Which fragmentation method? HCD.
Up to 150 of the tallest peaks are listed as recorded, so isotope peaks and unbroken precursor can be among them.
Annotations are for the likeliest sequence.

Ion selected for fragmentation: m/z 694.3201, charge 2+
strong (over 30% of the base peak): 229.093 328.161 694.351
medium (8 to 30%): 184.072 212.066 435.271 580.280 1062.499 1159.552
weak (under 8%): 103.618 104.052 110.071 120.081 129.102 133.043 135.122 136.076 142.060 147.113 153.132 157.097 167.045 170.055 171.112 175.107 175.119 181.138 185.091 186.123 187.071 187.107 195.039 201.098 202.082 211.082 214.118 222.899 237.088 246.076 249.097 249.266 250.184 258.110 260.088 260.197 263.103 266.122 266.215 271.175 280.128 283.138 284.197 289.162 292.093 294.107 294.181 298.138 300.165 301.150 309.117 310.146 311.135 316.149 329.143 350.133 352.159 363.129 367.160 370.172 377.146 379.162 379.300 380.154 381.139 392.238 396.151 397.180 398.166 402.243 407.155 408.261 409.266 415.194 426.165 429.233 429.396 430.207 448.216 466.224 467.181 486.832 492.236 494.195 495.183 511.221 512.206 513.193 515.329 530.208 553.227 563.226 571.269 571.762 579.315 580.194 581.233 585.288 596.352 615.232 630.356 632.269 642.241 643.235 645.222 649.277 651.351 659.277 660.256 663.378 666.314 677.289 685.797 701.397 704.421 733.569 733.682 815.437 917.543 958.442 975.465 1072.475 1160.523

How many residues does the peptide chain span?
The peptide has 12 residues.

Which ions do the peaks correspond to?
175.12 (y1+ +R) | 289.16 (y2+ +N) | 402.24 (y3+ +I) | 515.33 (y4+ +L) | 630.36 (y5+ +D) | 701.40 (y6+ +A) | 815.44 (y7+ +N) | 975.47 (y8+ +C(cam)) | 1062.50 (y9+ +S) | 1159.55 (y10+ +P) | 580.28 (y10++) | 229.09 (b2+ +NN) | 958.44 (y8-NH3+) | 571.27 (y10-H2O++) | 571.76 (y10-NH3++) | 211.08 (b2-H2O+) | 212.07 (b2-NH3+) | 309.12 (b3-NH3+) | 396.15 (b4-NH3+) | 201.10 (a2+) | 157.10 (int. PS-CO) | 185.09 (int. PS) | 187.07 (int. AD) | 133.04 (immonium C(cam))

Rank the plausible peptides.
NNPSC(cam)NADLINR [firm]